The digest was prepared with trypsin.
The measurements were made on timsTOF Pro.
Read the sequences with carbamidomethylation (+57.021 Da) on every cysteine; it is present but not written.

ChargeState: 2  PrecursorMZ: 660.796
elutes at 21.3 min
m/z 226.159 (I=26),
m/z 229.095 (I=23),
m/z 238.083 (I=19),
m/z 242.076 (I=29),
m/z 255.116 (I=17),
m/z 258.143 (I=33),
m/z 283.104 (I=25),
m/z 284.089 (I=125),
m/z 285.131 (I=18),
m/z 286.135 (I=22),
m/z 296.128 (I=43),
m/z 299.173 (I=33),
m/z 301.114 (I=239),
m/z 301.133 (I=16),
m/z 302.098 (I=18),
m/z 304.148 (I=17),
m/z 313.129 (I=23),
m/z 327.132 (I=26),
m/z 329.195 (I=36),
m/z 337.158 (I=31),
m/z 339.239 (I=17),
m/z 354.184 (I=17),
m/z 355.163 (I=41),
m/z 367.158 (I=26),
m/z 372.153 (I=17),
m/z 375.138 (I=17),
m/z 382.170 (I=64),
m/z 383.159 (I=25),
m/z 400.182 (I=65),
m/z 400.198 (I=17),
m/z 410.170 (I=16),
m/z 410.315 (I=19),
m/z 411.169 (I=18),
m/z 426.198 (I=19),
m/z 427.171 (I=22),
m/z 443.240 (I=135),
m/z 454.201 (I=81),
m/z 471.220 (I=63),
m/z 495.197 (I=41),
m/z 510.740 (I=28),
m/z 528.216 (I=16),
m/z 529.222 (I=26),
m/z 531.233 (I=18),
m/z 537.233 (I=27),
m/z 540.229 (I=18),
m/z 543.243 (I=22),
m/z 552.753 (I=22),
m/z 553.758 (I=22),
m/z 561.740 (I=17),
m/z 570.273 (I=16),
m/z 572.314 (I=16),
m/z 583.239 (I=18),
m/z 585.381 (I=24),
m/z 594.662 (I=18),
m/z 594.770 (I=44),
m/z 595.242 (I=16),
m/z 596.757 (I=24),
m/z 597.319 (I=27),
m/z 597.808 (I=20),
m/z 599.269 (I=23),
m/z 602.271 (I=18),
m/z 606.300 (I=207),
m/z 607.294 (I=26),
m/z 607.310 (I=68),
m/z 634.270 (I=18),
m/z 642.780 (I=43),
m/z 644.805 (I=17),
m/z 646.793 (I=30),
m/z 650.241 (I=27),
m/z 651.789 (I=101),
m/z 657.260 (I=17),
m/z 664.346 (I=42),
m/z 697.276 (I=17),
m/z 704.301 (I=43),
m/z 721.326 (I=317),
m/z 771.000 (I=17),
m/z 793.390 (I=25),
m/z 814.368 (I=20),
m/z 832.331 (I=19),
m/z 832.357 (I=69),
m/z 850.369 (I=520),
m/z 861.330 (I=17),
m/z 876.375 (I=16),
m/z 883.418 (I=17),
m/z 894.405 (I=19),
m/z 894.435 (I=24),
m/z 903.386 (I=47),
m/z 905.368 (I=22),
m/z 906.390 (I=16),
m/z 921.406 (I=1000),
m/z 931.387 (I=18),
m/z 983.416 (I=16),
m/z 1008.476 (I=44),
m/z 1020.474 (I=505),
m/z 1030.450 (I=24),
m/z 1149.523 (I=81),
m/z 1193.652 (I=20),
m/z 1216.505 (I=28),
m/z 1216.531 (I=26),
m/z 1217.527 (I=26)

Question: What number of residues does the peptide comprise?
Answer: It has 12 residues.

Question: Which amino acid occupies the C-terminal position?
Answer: Arginine [R].

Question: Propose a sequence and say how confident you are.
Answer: NGEVAEDYNGPR (0.99)

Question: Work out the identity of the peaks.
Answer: b3-H2O 283.10 | b3-NH3 284.09 | b3 301.11 | y3 329.20 | b4-H2O 382.17 | b4-NH3 383.16 | b4 400.18 | y4 443.24 | b5 471.22 | y9++ 510.74 | b6-NH3 583.24 | y11-H2O++ 594.77 | y5 606.30 | precursor-H2O++ 651.79 | b7-H2O 697.28 | y6-NH3 704.30 | y6 721.33 | y7-H2O 832.36 | y7 850.37 | b8-NH3 861.33 | y8 921.41 | y9 1020.47 | y10 1149.52

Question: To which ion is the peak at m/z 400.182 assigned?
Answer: The m/z 400.182 peak is b4, meaning the first 4 residues (NGEV), charge 1+.

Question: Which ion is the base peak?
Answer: You are looking at y8 at m/z 921.406, which corresponds to the last 8 residues (AEDYNGPR), charge 1+.

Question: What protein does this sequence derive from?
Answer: Protein disulfide-isomerase (EDS130_LOCUS7057, A0A815D8A1, Adineta ricciae), residues 103 to 114; it is shared, with other genes numbering 1.